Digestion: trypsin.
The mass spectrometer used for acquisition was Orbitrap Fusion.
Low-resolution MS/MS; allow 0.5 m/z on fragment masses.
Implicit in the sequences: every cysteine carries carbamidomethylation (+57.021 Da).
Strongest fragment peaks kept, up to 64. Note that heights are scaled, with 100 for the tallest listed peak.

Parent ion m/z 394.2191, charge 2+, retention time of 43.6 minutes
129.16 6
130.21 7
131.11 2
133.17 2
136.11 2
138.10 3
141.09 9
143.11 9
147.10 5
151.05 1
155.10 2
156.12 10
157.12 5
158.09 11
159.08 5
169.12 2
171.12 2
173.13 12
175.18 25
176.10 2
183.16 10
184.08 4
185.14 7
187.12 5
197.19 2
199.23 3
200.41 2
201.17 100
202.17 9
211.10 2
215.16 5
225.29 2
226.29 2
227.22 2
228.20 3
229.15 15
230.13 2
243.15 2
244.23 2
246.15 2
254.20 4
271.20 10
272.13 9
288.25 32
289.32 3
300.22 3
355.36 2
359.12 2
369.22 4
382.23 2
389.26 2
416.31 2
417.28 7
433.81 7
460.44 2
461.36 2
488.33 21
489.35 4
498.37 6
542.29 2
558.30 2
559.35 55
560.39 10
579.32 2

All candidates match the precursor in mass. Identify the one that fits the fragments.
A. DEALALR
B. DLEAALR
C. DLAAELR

Best fit: C
Count of matched b and y ions: 4 for A, 6 for B and 8 for C.

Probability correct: 0.98
Interpreted peaks: 158.09 is y1-NH3+, 175.18 is y1+, 201.17 is a2+, 229.15 is b2+, 271.20 is y2-NH3+ or y5-H2O++, 288.25 is y2+, 300.22 is b3+, 417.28 is y3+, 488.33 is y4+, 489.35 is y4+ isotope, 542.29 is y5-NH3+, 559.35 is y5+, 560.39 is y5+ isotope